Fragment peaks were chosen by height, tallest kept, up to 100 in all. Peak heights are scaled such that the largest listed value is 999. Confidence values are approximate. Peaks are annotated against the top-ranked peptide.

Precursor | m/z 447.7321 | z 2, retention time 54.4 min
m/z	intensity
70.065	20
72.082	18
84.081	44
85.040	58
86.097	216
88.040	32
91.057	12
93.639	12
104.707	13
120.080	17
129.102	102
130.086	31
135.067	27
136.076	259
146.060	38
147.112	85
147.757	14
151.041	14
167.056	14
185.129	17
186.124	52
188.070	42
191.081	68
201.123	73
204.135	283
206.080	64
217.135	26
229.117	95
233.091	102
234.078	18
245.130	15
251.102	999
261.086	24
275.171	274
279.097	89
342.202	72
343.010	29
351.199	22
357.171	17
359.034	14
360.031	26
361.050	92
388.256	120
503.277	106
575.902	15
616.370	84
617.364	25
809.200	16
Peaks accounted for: 147.112 = y(1) +K, 204.135 = y(2) +G, 275.171 = y(3) +A, 388.256 = y(4) +I, 503.277 = y(5) +D, 616.370 = y(6) +L, 279.097 = b(2) +DY, 129.102 = y(1)-H2O, 130.086 = y(1)-NH3, 186.124 = y(2)-H2O, 261.086 = b(2)-H2O, 88.040 = a(1), 251.102 = a(2), 185.129 = int(IA), 201.123 = int(LD-CO), 229.117 = int(LD), 342.202 = int(LDI), 84.081 = K-NH3 immonium, 86.097 = L/I immonium, 136.076 = Y immonium
Top hit: DYLDIAGK - 0.99
Chemical formula: C40H63N9O14
Mass error: +0.2 ppm
Backbone bonds with an ion: 6 of 7
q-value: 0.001
From protein: Dipeptidase PepV (pepV, A0A0H2ZMN4)
Organism: Streptococcus pneumoniae

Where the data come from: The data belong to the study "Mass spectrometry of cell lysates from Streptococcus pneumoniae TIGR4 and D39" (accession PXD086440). The study's record names Streptococcus pneumoniae TIGR4 and Streptococcus pneumoniae D39. Cell lysates of Streptococcus pneumoniae strains TIGR4, a TIGR4 prp deletion mutant and D39 were fractionated by size-exclusion chromatography to identify an unknown protease. Protein bands from SDS-PAGE of the collected fractions were excised and identified by LC-MS/MS. Sample conditions: strain: D39; genotype: wild type; material: cell lysate; extract: size-exclusion fractions 4-5, >10 kDa, SDS-PAGE band. Proteins were subjected to digestion with trypsin. Mass spectrometer used: Q Exactive HF.